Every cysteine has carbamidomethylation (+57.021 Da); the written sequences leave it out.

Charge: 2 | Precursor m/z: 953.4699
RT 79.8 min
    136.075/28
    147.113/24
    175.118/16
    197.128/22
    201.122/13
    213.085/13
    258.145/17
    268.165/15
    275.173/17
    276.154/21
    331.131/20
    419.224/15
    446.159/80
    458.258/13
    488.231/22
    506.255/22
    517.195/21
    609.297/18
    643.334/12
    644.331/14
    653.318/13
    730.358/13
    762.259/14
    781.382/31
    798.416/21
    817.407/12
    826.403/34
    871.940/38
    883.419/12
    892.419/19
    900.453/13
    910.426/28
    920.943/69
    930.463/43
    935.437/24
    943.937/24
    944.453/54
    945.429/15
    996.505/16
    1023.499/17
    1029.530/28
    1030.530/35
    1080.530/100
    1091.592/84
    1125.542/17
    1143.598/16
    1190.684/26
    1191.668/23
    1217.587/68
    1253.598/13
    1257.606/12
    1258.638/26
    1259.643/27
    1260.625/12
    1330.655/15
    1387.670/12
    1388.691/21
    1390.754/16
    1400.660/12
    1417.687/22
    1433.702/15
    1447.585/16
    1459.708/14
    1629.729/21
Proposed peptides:
1. YPS(fo)LSLHGIEGAFSGSGAK: 70%
2. YPSLS(fo)LHGIEGAFSGSGAK: 10%
3. (fo)-YPSLSLHGIEGAFSGSGAK: 5%
Source protein: Cytosolic non-specific dipeptidase (Cndp2, Q9D1A2) | Protein positions: 311-329 | Species: Mus musculus | Precursor neutral mass: 1904.925 Da
Assignments under the best match:
136.075 → immonium Y
147.113 → y1
201.122 → y2-NH3
213.085 → internal PS(fo)
258.145 → y3-NH3
275.173 → y3
419.224 → y5
506.255 → y6
609.297 → y13++
653.318 → y7
781.382 → y9
826.403 → b7
871.940 → y18++
883.419 → b8
892.419 → y10-H2O
910.426 → y10
944.453 → prec-H2O++
996.505 → b9
1023.499 → y11
1080.530 → y12
1125.542 → b10
1217.587 → y13
1253.598 → b12
1330.655 → y14
1400.660 → b13
1417.687 → y15

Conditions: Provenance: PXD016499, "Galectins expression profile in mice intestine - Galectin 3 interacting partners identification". Organism(s): Mus musculus. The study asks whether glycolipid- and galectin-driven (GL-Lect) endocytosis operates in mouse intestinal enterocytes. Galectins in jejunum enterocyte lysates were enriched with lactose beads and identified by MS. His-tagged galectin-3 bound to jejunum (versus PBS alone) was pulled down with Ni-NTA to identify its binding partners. Conditions of this sample: strain: C57BL/6; material: jejunum enterocytes. The sample was digested using trypsin. Spectra were acquired by HCD fragmentation.